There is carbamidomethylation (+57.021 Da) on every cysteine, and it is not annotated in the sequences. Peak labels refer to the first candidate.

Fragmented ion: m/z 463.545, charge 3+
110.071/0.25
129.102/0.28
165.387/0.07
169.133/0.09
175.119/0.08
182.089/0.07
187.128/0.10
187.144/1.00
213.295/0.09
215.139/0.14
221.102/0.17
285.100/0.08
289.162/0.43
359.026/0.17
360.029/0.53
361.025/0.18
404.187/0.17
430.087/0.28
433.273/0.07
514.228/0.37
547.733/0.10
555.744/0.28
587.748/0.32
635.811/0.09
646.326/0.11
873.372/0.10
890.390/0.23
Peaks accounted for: 175.119 (y1+) | 289.162 (y2+) | 404.187 (y3+) | 646.326 (y5+) | 890.390 (y7+) | 514.228 (y8++) | 587.748 (y9++) | 215.139 (b2+) | 873.372 (y7-NH3+) | 187.144 (a2+) | 285.100 (int. M[+15.9949]H) | 110.071 (imm(H))
Match: TIM[+15.9949]HDENKDNR, probability 0.99
Modifications: oxidation on M3; Calculated monoisotopic mass: 1387.6150 Da; Species: Mus musculus; Observed mass: 1387.613 Da; Residues the ladder does not order: T1-I2, D5-E6, N7-K8

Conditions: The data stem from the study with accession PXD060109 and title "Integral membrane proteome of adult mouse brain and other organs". Derived from Mus musculus. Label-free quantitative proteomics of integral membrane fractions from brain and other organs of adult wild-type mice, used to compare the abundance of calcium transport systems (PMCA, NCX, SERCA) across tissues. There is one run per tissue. Sample conditions: genotype: wild type; material: lung; extract: integral membrane fraction (carbonate-extracted); time: adult. Protein cleavage by trypsin.